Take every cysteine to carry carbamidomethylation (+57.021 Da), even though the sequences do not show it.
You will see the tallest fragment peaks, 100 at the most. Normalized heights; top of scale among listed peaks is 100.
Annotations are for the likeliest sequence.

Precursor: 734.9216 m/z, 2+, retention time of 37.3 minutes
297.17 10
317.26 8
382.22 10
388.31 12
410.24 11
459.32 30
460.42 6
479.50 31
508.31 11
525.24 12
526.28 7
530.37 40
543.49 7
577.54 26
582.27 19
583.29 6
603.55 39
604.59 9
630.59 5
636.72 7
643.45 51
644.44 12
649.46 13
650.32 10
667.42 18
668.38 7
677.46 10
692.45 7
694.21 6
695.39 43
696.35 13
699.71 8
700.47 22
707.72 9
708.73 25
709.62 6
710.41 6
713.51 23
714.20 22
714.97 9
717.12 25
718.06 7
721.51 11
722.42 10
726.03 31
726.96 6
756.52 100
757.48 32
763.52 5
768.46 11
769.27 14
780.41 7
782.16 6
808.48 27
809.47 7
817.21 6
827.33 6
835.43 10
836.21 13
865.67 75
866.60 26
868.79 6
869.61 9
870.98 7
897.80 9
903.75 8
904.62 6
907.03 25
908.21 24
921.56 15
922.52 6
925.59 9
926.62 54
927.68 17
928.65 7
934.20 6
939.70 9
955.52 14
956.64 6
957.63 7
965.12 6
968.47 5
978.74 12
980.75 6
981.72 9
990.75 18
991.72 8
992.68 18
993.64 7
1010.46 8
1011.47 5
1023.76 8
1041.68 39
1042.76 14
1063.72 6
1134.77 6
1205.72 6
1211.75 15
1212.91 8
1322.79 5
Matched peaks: {"b3-H2O": 297.17, "y3": 317.26, "y4": 388.31, "b4-H2O": 410.24, "y5": 459.32, "y5 13C": 460.42, "b5-H2O": 525.24, "y6": 530.37, "b6-H2O": 582.27, "y7": 643.45, "y7 13C": 644.44, "b7-H2O": 695.39, "b7": 713.51, "prec-H2O^2": 726.03, "y8": 756.52, "y8 13C": 757.48, "b8-H2O": 808.48, "y9": 869.61, "b9-H2O": 921.56, "y10": 926.62, "y10 13C": 927.68, "b10": 1010.46, "b10 13C": 1011.47, "y11": 1041.68, "y11 13C": 1042.76, "b11-H2O": 1063.72, "b12-H2O": 1134.77, "y13": 1211.75, "y13 13C": 1212.91}
Shortlist:
1. EQGLDGIILAAAGLK | 99%
PTMs: none; Intensity explained: 44%; Bond coverage: 10 of 14; Observed mass: 1467.829 Da; Order not shown by the fragments: E1-Q2, G3-L4, G13-K15

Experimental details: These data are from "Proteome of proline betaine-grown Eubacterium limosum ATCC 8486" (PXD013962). In terms of species, the sample is from Eubacterium limosum. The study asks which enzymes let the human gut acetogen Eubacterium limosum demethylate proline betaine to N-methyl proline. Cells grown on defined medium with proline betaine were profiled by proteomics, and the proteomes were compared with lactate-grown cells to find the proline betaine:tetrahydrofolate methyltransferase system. The sample: strain: ATCC 8486; material: cells; medium: defined medium with 50 mM proline betaine; treatment: growth substrate proline betaine. Peptides were generated by digestion with trypsin. MS used: Orbitrap Fusion. Fragment tolerance: 0.5 m/z.